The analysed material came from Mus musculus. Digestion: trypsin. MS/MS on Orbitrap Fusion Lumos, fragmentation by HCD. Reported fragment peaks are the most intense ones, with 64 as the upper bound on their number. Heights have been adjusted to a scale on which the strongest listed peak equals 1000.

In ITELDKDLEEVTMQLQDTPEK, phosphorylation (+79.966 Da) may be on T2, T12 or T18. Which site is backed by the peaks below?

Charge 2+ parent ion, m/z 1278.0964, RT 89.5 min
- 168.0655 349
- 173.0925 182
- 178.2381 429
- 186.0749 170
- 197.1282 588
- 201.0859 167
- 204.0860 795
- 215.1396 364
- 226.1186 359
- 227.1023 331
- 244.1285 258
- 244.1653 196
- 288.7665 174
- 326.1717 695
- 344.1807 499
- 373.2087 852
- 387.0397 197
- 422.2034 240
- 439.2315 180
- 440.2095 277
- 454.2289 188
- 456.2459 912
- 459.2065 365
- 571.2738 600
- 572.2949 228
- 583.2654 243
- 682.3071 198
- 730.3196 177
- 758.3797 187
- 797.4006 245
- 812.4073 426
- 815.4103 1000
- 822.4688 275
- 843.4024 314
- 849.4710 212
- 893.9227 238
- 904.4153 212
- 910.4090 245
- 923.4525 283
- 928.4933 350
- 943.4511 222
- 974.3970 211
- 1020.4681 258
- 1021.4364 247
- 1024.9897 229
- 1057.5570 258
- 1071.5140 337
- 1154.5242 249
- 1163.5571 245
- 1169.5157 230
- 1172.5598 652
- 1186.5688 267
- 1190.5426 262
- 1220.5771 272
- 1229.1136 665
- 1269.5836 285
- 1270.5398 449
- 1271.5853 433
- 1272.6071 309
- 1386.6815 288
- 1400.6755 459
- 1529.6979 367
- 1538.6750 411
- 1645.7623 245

It is T18, and not T12, that fits y(7) at 910.4090 and b(12) at 1386.6815. Checked against b(3) at 344.1807, b(7) at 815.4103 and y(10) at 1270.5398: T18 fits, no fit for T2. The modification is assigned to T18: ITELDKDLEEVTMQLQDT(ph)PEK.

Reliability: secure, 99%
Peak labels: 197.13 is b(2)-H2O | 215.14 is b(2) | 227.10 is internal-PE | 244.13 is internal-DK | 326.17 is b(3)-H2O | 344.18 is b(3) | 373.21 is y(3) | 456.25 is y(4)-H3PO4 | 459.21 is internal-TELD | 571.27 is y(5)-H3PO4 | 572.29 is b(5) | 797.40 is b(7)-H2O | 812.41 is y(7)-H3PO4 | 815.41 is b(7) | 910.41 is y(7) | 928.49 is b(8) | 943.45 is y(16)-H3PO4^2 | 1021.44 is y(8)-NH3 | 1057.56 is b(9) | 1071.51 is y(9)-H3PO4 | 1172.56 is y(10)-H3PO4 | 1186.57 is b(10) | 1229.11 is prec-H3PO4^2 | 1269.58 is prec-NH3^2 | 1270.54 is y(10) | 1386.68 is b(12) | 1400.68 is y(12)-H3PO4 | 1529.70 is y(13)-H3PO4